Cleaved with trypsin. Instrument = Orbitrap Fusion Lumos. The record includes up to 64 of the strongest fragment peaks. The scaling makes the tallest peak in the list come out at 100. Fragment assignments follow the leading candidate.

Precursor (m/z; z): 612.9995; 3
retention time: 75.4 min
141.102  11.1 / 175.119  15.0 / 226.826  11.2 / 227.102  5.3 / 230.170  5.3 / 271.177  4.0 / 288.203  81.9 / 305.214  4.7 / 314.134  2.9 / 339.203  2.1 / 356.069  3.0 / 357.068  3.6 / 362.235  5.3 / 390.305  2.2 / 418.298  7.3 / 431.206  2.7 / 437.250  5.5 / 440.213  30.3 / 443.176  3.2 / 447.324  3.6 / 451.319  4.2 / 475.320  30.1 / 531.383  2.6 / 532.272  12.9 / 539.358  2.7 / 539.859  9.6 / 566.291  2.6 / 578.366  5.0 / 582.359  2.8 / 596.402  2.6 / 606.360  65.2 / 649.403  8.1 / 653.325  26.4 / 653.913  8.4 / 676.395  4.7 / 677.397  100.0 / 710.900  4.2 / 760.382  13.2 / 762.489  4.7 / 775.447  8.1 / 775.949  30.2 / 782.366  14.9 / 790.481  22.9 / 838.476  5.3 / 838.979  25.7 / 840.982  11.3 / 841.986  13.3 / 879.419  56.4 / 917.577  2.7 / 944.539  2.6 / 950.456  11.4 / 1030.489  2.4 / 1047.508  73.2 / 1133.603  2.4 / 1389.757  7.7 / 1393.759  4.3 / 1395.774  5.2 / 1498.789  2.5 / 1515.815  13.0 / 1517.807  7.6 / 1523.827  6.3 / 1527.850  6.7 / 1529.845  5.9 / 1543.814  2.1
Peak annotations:
175.119,y1
437.250,y3
566.291,y4
653.325,y5
782.366,y6
879.419,y7
440.213,y7++
950.456,y8
1047.508,y9
362.235,b1
475.320,b2
606.360,b3
677.397,b4
790.481,b5
431.206,y7-H2O++
1030.489,y9-NH3
447.324,a2
578.366,a3
649.403,a4
762.489,a5
227.102,int. PE
314.134,int. PES
443.176,int. PESE
305.214,tag ion
Shortlist:
1) [+304.2071]-GLMAIPAPESEYVR (0.99)
Modifications: a TMTpro tag on the N-terminus
Chemical formula: C76[13C]7H134N18[15N]2O24S
Theoretical neutral mass: 1835.9776 Da
Intensity explained: 58%
Bonds covered: 12 of 13
Precursor neutral mass: 1835.977 Da
Residues whose order the peaks leave open: Y12-V13